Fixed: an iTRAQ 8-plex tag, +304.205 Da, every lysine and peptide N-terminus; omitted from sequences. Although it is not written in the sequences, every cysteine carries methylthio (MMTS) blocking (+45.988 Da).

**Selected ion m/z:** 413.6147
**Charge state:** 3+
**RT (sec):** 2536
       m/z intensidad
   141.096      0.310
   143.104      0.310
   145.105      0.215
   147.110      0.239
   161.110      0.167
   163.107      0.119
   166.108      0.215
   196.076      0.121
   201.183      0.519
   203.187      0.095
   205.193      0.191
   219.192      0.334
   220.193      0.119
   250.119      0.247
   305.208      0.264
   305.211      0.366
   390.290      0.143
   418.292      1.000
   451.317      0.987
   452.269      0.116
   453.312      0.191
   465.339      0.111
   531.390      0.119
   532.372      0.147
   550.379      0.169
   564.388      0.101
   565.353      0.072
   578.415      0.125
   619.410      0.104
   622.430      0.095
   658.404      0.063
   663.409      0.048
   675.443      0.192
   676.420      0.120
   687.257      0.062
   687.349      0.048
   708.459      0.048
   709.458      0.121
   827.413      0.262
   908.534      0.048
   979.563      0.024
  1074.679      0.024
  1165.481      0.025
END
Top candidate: LIHAILVR
Confidence: moderate
Measured neutral mass: 1237.822 Da
Fragment ions:
| m/z | ion |
|---|---|
| 708.46 | y6 |
| 418.29 | b1 |
| 531.39 | b2 |
| 305.21 | tag ion |

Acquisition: The sample under study is from Homo sapiens. Recorded for this sample: strain: Calu-3; material: cells. For digestion, trypsin was used. Instrument = TripleTOF 5600.